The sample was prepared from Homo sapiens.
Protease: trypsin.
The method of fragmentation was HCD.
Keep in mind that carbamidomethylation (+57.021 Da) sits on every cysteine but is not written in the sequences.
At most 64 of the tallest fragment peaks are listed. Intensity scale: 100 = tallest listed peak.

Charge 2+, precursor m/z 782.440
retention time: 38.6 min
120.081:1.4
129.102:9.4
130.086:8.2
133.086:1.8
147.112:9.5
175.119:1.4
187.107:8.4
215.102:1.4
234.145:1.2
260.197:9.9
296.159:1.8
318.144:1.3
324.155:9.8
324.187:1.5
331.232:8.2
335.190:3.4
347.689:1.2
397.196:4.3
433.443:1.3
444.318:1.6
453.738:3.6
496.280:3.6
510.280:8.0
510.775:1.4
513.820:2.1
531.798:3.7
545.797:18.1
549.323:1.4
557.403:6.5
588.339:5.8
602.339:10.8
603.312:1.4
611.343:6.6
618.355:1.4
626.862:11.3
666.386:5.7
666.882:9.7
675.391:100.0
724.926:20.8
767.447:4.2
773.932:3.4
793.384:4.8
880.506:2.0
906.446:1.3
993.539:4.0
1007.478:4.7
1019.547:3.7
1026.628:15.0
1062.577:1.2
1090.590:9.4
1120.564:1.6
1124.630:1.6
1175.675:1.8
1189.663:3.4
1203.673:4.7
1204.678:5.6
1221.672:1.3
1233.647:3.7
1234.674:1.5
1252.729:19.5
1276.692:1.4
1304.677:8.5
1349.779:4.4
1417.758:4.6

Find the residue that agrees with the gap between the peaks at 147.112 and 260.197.
The two peaks differ by 113.085; this matches leucine or isoleucine (L/I), residue mass 113.084.

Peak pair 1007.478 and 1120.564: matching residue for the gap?
A gap of 113.086 fits leucine or isoleucine (L/I), residue mass 113.084.

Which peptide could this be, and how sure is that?
DVPPEPTRDILALK (confidence 0.99)

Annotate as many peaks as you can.
y1 = 147.112; y2 = 260.197; y3 = 331.232; y4 = 444.318; y5 = 557.403; y9 = 1026.628; y9²⁺ = 513.820; y11 = 1252.729; y11²⁺ = 626.862; y12 = 1349.779; y12²⁺ = 675.391; y13²⁺ = 724.926; b2 = 215.102; b9 = 1007.478; b10 = 1120.564; b11 = 1233.647; b12 = 1304.677; b13 = 1417.758; y1-H2O = 129.102; y1-NH3 = 130.086; y11-NH3²⁺ = 618.355; y12-H2O²⁺ = 666.386; y12-NH3²⁺ = 666.882; a2 = 187.107; a12 = 1276.692; prec-NH3²⁺ = 773.932; internal-PPE = 324.155

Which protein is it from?
Zinc finger protein 408 (ZNF408, Q9H9D4), residues 42 to 55.

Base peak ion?
At m/z 675.391 the ion is y12²⁺, which denotes the last 12 residues (PPEPTRDILALK), charge 2+.